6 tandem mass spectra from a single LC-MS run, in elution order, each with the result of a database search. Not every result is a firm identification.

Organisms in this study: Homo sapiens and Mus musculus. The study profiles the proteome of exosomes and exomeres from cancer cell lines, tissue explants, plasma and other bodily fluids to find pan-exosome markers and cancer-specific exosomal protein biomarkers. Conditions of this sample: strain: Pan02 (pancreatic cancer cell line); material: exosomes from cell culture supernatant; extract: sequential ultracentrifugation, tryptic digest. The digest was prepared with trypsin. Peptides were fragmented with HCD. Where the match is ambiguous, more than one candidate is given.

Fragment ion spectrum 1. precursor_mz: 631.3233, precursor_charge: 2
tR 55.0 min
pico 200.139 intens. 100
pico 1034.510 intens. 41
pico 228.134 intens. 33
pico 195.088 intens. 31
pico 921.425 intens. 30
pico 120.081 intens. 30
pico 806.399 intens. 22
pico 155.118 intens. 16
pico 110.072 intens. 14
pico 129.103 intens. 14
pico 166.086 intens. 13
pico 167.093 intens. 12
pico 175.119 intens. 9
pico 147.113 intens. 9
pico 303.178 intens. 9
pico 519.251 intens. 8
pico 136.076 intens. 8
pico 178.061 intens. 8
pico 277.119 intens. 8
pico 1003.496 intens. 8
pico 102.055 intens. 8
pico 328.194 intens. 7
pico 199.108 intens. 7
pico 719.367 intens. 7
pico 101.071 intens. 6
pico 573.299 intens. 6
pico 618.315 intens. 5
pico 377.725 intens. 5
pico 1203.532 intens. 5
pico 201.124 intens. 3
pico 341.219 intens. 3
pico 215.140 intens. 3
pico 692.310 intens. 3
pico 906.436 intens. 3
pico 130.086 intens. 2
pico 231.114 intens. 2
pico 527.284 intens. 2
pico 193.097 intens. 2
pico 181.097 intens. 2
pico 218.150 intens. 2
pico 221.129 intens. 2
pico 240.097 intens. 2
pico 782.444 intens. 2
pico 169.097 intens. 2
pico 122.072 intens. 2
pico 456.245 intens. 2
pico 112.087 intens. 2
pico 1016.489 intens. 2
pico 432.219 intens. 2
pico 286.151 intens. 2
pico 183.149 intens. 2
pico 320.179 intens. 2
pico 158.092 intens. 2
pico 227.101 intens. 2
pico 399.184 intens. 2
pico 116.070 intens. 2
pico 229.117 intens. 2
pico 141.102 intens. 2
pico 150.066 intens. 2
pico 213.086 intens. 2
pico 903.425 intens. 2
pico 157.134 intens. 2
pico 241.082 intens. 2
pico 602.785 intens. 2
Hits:
1. [Carbamidomethyl]-GIIDSTVSEQR (confidence 0.65)
Annotated peaks:
175.12  y1
303.18  y2
432.22  y3
519.25  y4
618.32  y5
719.37  y6
806.40  y7
921.43  y8
1034.51  y9
228.13  b2
341.22  b3
456.25  b4
158.09  y1-NH3
286.15  y2-NH3
200.14  a2
201.12  int TV
229.12  int ID
101.07  Imm-Q
102.06  Imm-E
112.09  Imm-R-NH3

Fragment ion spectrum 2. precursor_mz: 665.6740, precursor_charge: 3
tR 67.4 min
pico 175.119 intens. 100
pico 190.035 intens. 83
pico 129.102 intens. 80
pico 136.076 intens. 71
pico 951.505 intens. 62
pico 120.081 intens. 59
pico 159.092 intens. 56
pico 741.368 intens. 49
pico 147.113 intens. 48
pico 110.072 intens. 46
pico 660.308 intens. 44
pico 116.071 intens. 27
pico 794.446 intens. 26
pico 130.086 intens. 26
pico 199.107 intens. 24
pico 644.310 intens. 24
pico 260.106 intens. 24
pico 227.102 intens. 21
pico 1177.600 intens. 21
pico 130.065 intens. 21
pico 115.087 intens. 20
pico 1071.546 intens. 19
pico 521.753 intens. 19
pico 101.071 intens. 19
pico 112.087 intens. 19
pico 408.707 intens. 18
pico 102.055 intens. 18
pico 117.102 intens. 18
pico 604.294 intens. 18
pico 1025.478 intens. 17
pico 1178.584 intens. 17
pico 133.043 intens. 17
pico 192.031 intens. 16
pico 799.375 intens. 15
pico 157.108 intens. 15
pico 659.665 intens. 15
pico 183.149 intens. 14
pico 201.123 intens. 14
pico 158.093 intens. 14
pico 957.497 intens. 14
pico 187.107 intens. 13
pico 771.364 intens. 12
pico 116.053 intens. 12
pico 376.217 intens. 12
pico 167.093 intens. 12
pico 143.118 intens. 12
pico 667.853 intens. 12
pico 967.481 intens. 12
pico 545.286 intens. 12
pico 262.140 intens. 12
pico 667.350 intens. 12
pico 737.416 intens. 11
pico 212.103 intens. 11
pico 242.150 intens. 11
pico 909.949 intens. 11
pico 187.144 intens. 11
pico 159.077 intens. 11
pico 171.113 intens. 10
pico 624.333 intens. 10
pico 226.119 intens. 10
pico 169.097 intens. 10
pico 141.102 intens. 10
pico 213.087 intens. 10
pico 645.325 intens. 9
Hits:
1. RTTWDRPEPLPPGWER as its M+2 isotope (confidence 0.90)
Intensity explained: 36%
Cleavages seen: 7 of 15
Annotated peaks:
175.12  y1
644.31  y5
741.37  y6
951.51  y8
1177.60  y10
667.35  y11++
545.29  b4
660.31  b5
408.71  b6++
521.75  b8++
909.95  b15++
157.11  y1-H2O
158.09  y1-NH3
799.38  b6-NH3
1025.48  b8-NH3
102.06  Imm-E
112.09  Imm-R-NH3
159.09  Imm-W
667.85  y11++ M+1

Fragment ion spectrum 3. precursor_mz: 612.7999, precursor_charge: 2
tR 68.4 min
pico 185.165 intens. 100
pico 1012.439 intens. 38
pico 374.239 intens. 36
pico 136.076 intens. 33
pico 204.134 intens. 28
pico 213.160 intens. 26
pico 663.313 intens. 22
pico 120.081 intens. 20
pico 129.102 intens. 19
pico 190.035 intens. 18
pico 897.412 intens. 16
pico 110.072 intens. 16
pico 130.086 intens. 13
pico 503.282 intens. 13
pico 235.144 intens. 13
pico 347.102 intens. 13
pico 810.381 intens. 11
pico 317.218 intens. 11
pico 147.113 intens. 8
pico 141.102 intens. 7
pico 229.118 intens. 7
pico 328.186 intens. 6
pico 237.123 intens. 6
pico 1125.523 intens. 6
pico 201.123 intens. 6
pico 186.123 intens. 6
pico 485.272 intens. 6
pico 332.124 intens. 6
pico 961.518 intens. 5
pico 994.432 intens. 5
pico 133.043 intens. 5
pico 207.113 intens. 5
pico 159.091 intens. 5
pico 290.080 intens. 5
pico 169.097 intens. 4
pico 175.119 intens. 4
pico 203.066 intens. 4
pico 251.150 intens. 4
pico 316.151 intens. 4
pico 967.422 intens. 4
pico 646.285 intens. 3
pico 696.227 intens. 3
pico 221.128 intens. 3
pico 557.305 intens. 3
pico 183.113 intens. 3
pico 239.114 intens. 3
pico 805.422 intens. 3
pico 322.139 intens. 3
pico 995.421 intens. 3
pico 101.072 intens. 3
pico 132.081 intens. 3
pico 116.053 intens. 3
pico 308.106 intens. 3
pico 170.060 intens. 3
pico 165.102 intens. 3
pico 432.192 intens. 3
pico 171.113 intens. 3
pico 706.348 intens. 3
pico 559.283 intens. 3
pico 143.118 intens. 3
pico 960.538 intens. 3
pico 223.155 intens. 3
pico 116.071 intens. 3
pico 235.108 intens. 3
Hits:
1. VLDSFC[Carbamidomethyl]E[Carbamidomethyl]GLK (confidence 0.50)
2. VLDSFC[Carbamidomethyl]EGLK[Carbamidomethyl] (confidence 0.10)
Annotated peaks under the best match:
147.11  y1
317.22  y3
503.28  y4
663.31  y5
810.38  y6
897.41  y7
1012.44  y8
1125.52  y9
213.16  b2
328.19  b3
129.10  y1-H2O
130.09  y1-NH3
485.27  y4-H2O
646.29  y5-NH3
994.43  y8-H2O
995.42  y8-NH3
185.17  a2
143.12  int GL-CO
171.11  int GL
201.12  int LD-CO
203.07  int DS
207.11  int SF-CO
229.12  int LD
235.11  int SF
308.11  int FC[Carbamidomethyl]
316.15  int LDS
347.10  int C[Carbamidomethyl]E[Carbamidomethyl]
120.08  Imm-F
133.04  Imm-C(cam)

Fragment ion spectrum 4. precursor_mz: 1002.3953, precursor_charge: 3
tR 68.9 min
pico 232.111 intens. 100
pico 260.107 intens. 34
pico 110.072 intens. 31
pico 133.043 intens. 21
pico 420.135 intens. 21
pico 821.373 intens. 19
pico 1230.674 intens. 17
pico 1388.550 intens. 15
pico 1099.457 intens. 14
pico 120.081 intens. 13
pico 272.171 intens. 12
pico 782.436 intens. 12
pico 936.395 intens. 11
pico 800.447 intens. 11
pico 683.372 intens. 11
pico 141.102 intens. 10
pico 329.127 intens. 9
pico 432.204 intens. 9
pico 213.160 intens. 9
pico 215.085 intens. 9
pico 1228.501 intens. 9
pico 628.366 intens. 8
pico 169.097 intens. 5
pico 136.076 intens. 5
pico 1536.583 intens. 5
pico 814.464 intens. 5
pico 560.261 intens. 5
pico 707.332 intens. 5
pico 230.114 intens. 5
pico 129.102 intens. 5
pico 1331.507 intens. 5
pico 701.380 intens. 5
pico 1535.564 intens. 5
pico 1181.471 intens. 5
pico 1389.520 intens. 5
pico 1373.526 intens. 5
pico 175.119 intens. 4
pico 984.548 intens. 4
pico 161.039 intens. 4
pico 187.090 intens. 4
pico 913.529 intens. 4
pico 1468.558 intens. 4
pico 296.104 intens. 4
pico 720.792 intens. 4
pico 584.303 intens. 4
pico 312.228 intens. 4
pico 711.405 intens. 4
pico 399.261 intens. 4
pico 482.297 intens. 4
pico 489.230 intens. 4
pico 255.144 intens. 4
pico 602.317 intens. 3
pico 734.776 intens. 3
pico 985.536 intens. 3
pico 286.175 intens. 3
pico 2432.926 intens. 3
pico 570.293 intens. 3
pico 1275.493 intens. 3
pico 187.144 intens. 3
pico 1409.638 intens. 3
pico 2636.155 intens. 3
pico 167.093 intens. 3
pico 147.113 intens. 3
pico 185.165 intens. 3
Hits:
1. C[Carbamidomethyl]VC[Carbamidomethyl]YGEGRYEGHFC[Carbamidomethyl]EYDNFQC[Carbamidomethyl]PR as its M+2 isotope (confidence 0.99)
Intensity explained: 60%
Cleavages seen: 14 of 22
Annotated peaks:
175.12  y1
272.17  y2
432.20  y3
560.26  y4
707.33  y5
821.37  y6
936.40  y7
1099.46  y8
1228.50  y9
1388.55  y10
260.11  b2
420.14  b3
1331.51  b11
1468.56  b12
734.78  b12++
255.14  y2-NH3
133.04  a1
232.11  a2
110.07  Imm-H
120.08  Imm-F
136.08  Imm-Y

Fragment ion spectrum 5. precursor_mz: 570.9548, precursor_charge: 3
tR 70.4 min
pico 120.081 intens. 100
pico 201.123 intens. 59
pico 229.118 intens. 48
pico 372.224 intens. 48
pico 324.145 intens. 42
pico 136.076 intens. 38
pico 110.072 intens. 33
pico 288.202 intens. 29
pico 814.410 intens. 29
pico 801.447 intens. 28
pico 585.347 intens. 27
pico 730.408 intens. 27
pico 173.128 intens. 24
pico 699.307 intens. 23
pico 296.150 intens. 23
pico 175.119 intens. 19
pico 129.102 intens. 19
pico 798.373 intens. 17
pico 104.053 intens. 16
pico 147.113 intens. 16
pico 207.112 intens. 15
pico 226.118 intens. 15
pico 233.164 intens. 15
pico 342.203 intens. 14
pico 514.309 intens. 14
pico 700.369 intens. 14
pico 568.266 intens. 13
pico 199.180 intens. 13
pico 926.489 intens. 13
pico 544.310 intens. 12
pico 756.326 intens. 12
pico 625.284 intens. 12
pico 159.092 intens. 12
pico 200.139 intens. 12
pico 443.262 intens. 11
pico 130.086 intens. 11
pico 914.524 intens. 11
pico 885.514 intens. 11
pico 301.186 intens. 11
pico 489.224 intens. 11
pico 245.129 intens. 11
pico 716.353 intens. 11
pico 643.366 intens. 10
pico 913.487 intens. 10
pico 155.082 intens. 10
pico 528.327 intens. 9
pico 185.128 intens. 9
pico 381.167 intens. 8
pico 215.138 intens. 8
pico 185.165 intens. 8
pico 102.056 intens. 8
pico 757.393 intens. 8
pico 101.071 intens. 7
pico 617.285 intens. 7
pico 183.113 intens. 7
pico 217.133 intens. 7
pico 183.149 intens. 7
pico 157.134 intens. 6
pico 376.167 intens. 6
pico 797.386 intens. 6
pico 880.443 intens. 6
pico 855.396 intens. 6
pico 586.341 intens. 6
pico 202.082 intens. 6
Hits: unknown

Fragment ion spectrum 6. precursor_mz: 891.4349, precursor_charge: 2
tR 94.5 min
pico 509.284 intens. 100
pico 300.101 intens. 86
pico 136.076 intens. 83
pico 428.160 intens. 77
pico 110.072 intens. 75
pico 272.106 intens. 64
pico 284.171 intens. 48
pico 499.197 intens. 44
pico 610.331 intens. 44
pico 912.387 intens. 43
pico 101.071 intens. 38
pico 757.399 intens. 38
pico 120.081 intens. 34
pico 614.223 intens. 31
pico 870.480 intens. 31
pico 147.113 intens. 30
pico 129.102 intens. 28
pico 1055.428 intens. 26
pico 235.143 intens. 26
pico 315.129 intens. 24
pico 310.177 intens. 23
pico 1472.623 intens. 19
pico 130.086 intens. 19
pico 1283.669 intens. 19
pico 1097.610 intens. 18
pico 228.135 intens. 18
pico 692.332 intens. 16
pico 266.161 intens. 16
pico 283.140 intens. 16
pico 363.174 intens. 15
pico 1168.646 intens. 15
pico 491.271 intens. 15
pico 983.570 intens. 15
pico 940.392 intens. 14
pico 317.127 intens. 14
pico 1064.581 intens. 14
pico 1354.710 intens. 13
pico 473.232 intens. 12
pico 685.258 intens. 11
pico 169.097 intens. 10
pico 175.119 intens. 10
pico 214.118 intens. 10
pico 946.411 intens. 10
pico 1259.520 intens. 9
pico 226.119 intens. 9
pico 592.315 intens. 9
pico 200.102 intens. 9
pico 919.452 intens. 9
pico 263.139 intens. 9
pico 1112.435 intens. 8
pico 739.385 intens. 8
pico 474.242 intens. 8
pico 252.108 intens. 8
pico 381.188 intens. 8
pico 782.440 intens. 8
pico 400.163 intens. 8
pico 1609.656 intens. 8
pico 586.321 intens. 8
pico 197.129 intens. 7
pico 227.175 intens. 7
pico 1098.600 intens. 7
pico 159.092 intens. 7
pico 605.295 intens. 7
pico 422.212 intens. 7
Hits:
1. C[Pyro-carbamidomethyl]GVQADANLLFTPQHK (confidence 0.70)
Annotated peaks:
147.11  y1
284.17  y2
509.28  y4
610.33  y5
757.40  y6
870.48  y7
983.57  y8
1097.61  y9
1168.65  y10
1283.67  y11
1354.71  y12
300.10  b3
428.16  b4
499.20  b5
614.22  b6
685.26  b7
912.39  b9
129.10  y1-H2O
130.09  y1-NH3
266.16  y2-H2O
491.27  y4-H2O
592.32  y5-H2O
739.39  y6-H2O
272.11  a3
400.16  a4
200.10  int QA
226.12  int PQ
227.18  int LL
228.14  int VQ
315.13  int QAD
101.07  Imm-Q
110.07  Imm-H
120.08  Imm-F